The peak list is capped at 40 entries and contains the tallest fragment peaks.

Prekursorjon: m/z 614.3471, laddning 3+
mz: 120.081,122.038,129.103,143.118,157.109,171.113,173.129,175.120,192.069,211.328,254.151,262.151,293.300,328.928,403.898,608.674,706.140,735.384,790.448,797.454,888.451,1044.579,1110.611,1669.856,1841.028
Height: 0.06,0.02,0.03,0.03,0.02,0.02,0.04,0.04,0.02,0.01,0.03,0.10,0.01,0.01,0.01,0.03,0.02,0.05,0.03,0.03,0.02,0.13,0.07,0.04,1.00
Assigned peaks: 175.12 y1, 262.15 y2, 1044.58 y9, 797.45 b7, 790.45 b14^2+, 157.11 y1-H2O, 608.67 precursor-NH3^3+, 1841.03 precursor
Proposed peptide: RVIAIEDGIIVRDESR - uncertain, 60%; or other - uncertain, 40%
Measured neutral mass: 1840.019 Da

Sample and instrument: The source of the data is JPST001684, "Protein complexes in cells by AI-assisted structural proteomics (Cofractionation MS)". Organism of origin: Bacillus subtilis subsp. subtilis str. 168. Recorded for this sample: strain: 168. Digestion enzyme: trypsin. Acquired on Q Exactive.